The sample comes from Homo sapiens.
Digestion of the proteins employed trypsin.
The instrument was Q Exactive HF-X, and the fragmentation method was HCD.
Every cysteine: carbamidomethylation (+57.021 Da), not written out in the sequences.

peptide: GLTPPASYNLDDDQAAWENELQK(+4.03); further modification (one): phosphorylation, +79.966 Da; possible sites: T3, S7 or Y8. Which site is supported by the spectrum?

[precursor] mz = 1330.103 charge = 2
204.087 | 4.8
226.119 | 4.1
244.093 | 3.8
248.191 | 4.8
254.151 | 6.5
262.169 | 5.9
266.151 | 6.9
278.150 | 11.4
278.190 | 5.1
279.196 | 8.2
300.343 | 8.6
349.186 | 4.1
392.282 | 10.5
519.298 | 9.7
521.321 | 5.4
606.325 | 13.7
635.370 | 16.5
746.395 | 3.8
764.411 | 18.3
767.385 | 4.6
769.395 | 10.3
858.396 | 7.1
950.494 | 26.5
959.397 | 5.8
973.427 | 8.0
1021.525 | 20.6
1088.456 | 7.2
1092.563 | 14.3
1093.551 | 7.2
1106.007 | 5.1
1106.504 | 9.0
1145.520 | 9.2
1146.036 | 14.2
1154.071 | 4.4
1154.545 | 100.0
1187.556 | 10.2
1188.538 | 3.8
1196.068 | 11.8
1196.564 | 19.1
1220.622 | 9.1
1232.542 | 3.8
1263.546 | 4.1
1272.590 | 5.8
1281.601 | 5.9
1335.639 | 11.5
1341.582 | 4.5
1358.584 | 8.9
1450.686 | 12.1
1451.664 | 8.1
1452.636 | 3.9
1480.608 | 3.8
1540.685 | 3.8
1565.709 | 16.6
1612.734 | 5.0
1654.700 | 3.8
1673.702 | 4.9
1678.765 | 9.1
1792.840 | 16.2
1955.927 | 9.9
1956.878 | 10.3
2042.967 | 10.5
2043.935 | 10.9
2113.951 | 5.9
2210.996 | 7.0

The modification is placed on T3, which gives GLT(+79.97)PPASYNLDDDQAAWENELQK(+4.03). With the modification on T3 there is a fit to y20^2 at 1154.545, y18 at 2113.951 and y19 at 2210.996; with it on S7 there is not. y20^2 at 1154.545, y16 at 1955.927 and y19 at 2210.996 will fit T3 but will not fit Y8.

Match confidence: 99%
Marked peaks: 279.196 is y2 +QK(+4.03) | 392.282 is y3 +L | 521.321 is y4 +E | 635.370 is y5 +N | 764.411 is y6 +E | 950.494 is y7 +W | 1021.525 is y8 +A | 1092.563 is y9 +A | 1220.622 is y10 +Q | 1335.639 is y11 +D | 1450.686 is y12 +D | 1565.709 is y13 +D | 1678.765 is y14 +L | 1792.840 is y15 +N | 1955.927 is y16 +Y | 2113.951 is y18 +AS | 2210.996 is y19 +P | 1106.007 is y19^2 | 1154.545 is y20^2 +P | 262.169 is y2-NH3 | 746.395 is y6-H2O | 1145.520 is y20-H2O^2 | 1146.036 is y20-NH3^2 | 1196.068 is y21-H3PO4^2 | 254.151 is b3-H3PO4 | 519.298 is b6-H3PO4 | 606.325 is b7-H3PO4 | 769.395 is b8-H3PO4 | 1341.582 is b13-H3PO4 | 1540.685 is b15-H3PO4 | 244.093 is DQ internal | 266.151 is PPA internal | 1106.504 is y19^2 isotope | 1196.564 is y21-H3PO4^2 isotope